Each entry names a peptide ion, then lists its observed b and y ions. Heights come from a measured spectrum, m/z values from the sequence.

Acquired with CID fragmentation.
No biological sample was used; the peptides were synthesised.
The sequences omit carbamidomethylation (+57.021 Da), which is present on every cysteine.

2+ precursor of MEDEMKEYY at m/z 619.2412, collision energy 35
```text
182.08[117] = y1
261.09[259] = b2
301.64[1] = y4 2+
345.14[172] = y2
367.16[1] = y5 2+
376.12[130] = b3
382.65[4] = b6 2+
431.69[3] = y6 2+
447.17[10] = b7 2+
474.19[20] = y3
489.20[9] = y7 2+
505.16[158] = b4
528.70[201] = b8 2+
553.72[15] = y8 2+
602.28[193] = y4
636.20[137] = b5
733.32[280] = y5
764.30[68] = b6
862.37[135] = y6
893.34[325] = b7
977.39[830] = y7
1056.40[999] = b8
1106.43[161] = y8
```

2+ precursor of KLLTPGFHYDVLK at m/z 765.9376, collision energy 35
```text
242.19[24] = b2
260.20[30] = y2
355.27[40] = b3
359.27[82] = y3
379.23[5] = b7 2+
447.76[12] = b8 2+
456.32[183] = b4
461.25[11] = y7 2+
474.29[36] = y4
489.76[20] = y8 2+
529.30[17] = b9 2+
538.28[220] = y9 2+
553.37[16] = b5
586.81[97] = b10 2+
588.81[45] = y10 2+
610.39[13] = b6
636.34[267] = b11 2+
637.36[83] = y5
645.35[70] = y11 2+
692.88[314] = b12 2+
701.89[259] = y12 2+
757.46[502] = b7
774.41[47] = y6
894.52[40] = b8
921.48[16] = y7
978.50[70] = y8
1057.58[69] = b9
1075.56[999] = y9
1172.61[121] = b10
1176.60[238] = y10
1271.68[96] = b11
1289.69[148] = y11
1384.76[63] = b12
1402.77[53] = y12
```

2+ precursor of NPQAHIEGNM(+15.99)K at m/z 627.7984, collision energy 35
```text
212.10[21] = b2
274.63[3] = b5 2+
294.15[35] = y2
331.17[2] = b6 2+
340.16[175] = b3
408.19[35] = y3
411.20[111] = b4
422.70[46] = y7 2+
424.21[4] = b8 2+
458.22[19] = y8 2+
465.21[326] = y4
481.23[129] = b9 2+
522.25[330] = y9 2+
548.26[177] = b5
554.75[40] = b10 2+
570.78[999] = y10 2+
594.26[291] = y5
661.34[232] = b6
707.34[246] = y6
790.38[278] = b7
844.40[547] = y7
847.41[64] = b8
915.44[488] = y8
961.45[58] = b9
1043.49[57] = y9
1108.48[82] = b10
1140.55[4] = y10
```

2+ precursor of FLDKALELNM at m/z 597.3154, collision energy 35
```text
261.16[201] = b2
264.10[454] = y2
288.16[7] = b5 2+
376.19[77] = b3
377.19[374] = y3
409.23[15] = b7 2+
465.77[128] = b8 2+
467.24[15] = y8 2+
504.28[119] = b4
506.23[619] = y4
522.79[495] = b9 2+
575.32[281] = b5
619.31[144] = y5
688.40[999] = b6
690.35[80] = y6
817.45[818] = b7
818.44[357] = y7
930.53[918] = b8
933.47[507] = y8
1044.57[347] = b9
1046.56[174] = y9
```

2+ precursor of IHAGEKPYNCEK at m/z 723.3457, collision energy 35
```text
251.15[494] = b2
276.16[22] = y2
322.19[294] = b3
367.20[6] = b7 2+
379.21[35] = b4
436.19[61] = y3
448.73[2] = b8 2+
469.72[7] = y7 2+
505.76[15] = b9 2+
508.25[390] = b5
534.24[10] = y8 2+
550.23[94] = y4
562.76[11] = y9 2+
585.77[38] = b10 2+
598.27[524] = y10 2+
636.35[406] = b6
650.29[200] = b11 2+
666.80[917] = y11 2+
733.40[3] = b7
810.35[999] = y6
896.46[76] = b8
938.44[369] = y7
1010.51[101] = b9
1067.48[110] = y8
1124.50[547] = y9
1170.54[52] = b10
1195.54[998] = y10
1299.58[89] = b11
1332.60[5] = y11
```

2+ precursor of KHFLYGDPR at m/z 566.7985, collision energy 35
```text
175.12[43] = y1
222.61[1] = y4 2+
266.16[6] = b2
272.17[759] = y2
304.15[1] = y5 2+
345.19[1] = b5 2+
387.20[2] = y3
413.23[7] = b3
431.22[3] = b7 2+
434.22[3] = y7 2+
444.22[8] = y4
502.75[202] = y8 2+
526.31[24] = b4
607.28[11] = y5
689.38[8] = b5
720.37[18] = y6
746.40[3] = b6
861.43[999] = b7
867.44[33] = y7
958.48[10] = b8
1004.49[17] = y8
```

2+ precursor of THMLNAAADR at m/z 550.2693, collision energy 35
```text
175.12[33] = y1
239.11[362] = b2
252.13[1] = y5 2+
290.15[13] = y2
299.14[1] = b5 2+
309.15[2] = y6 2+
361.18[37] = y3
370.15[296] = b3
370.18[296] = b7 2+
405.70[1] = b8 2+
431.22[2] = y8 2+
432.22[73] = y4
463.21[2] = b9 2+
483.24[88] = b4
499.75[227] = y9 2+
503.26[81] = y5
597.28[41] = b5
617.30[226] = y6
668.32[43] = b6
730.38[421] = y7
739.36[29] = b7
810.39[23] = b8
861.42[999] = y8
925.42[59] = b9
998.48[1] = y9
```

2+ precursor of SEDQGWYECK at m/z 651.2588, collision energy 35
```text
217.08[196] = b2
307.14[267] = y2
332.11[170] = b3
393.17[2] = y5 2+
436.19[293] = y3
460.17[166] = b4
485.71[40] = y7 2+
517.19[88] = b5
543.22[191] = y8 2+
599.25[999] = y4
607.74[22] = y9 2+
703.27[273] = b6
785.33[261] = y5
842.35[888] = y6
866.33[183] = b7
970.41[244] = y7
995.37[141] = b8
1085.44[672] = y8
1155.40[104] = b9
```

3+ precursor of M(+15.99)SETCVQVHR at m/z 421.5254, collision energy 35
```text
156.59[27] = y2 2+
175.12[103] = y1
206.13[36] = y3 2+
235.07[165] = b2
270.16[130] = y4 2+
312.18[318] = y2
319.69[309] = y5 2+
364.12[152] = b3
399.71[332] = y6 2+
411.25[599] = y3
450.23[591] = y7 2+
465.16[30] = b4
514.75[952] = y8 2+
539.30[588] = y4
544.73[92] = b9 2+
558.27[999] = y9 2+
625.20[227] = b5
638.37[56] = y5
724.26[40] = b6
798.40[7] = y6
852.32[44] = b7
899.45[2] = y7
951.39[8] = b8
```

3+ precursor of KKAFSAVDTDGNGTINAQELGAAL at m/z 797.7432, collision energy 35
```text
257.20[3] = b2
274.18[10] = y3
317.19[4] = b6 2+
328.23[5] = b3
331.20[13] = y4
366.72[8] = b7 2+
424.24[6] = b8 2+
444.28[25] = y5
474.76[1] = b9 2+
475.30[9] = b4
562.33[8] = b5
573.32[12] = y6
617.81[16] = b12 2+
633.37[15] = b6
646.32[20] = b13 2+
696.84[51] = b14 2+
701.38[44] = y7
732.44[110] = b7
753.38[41] = b15 2+
772.42[20] = y8
845.92[44] = b17 2+
847.47[12] = b8
886.46[23] = y9
909.95[53] = b18 2+
948.51[7] = b9
974.47[175] = b19 2+
999.55[15] = y10
1031.02[297] = b20 2+
1059.53[240] = b21 2+
1063.54[8] = b10
1095.05[999] = b22 2+
1100.59[6] = y11
1130.56[543] = b23 2+
1157.62[10] = y12
1234.61[1] = b12
1291.63[1] = b13
1328.68[4] = y14
1443.71[2] = y15
1544.76[1] = y16
1619.80[1] = b16
1659.78[1] = y17
```

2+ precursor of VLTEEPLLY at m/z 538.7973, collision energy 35
```text
182.08[356] = y1
213.16[10] = b2
295.17[105] = y2
314.21[14] = b3
408.25[21] = y3
443.25[29] = b4
505.30[372] = y4
572.29[309] = b5
634.34[36] = y5
669.35[13] = b6
763.39[13] = y6
782.43[182] = b7
864.43[10] = y7
895.51[999] = b8
977.52[1] = y8
```

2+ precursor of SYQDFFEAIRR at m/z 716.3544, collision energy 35
```text
251.10[17] = b2
322.70[7] = y5 2+
331.22[12] = y2
379.16[15] = b3
396.23[23] = y6 2+
444.30[12] = y3
469.76[999] = y7 2+
494.19[35] = b4
515.34[110] = y4
527.28[69] = y8 2+
591.31[34] = y9 2+
629.30[5] = b10 2+
641.26[20] = b5
644.38[32] = y5
672.84[31] = y10 2+
788.33[12] = b6
791.45[37] = y6
917.37[14] = b7
938.52[31] = y7
988.40[7] = b8
1053.55[24] = y8
1101.49[5] = b9
1181.61[5] = y9
1257.59[129] = b10
1344.67[1] = y10
```

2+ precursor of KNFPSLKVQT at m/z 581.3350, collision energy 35
```text
243.15[74] = b2
248.12[67] = y2
287.65[3] = b5 2+
338.21[22] = y6 2+
344.19[6] = b6 2+
347.19[46] = y3
386.73[54] = y7 2+
390.21[224] = b3
408.24[8] = b7 2+
457.78[79] = b8 2+
460.27[611] = y8 2+
475.29[133] = y4
487.27[31] = b4
517.29[105] = y9 2+
521.81[476] = b9 2+
574.30[29] = b5
588.37[28] = y5
675.40[85] = y6
687.38[254] = b6
772.46[999] = y7
815.48[309] = b7
914.55[321] = b8
919.52[555] = y8
1033.57[556] = y9
1042.60[12] = b9
```

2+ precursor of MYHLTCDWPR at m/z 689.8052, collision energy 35
```text
272.17[116] = y2
295.11[12] = b2
403.67[13] = b6 2+
432.17[422] = b3
458.25[555] = y3
461.18[24] = b7 2+
474.22[28] = y7 2+
542.75[999] = y8 2+
545.25[284] = b4
554.22[26] = b8 2+
573.28[83] = y4
602.75[208] = b9 2+
624.28[181] = y9 2+
646.30[247] = b5
733.31[212] = y5
806.33[72] = b6
834.36[746] = y6
921.36[381] = b7
947.44[521] = y7
1084.50[143] = y8
1107.44[156] = b8
1204.49[35] = b9
1247.56[17] = y9
```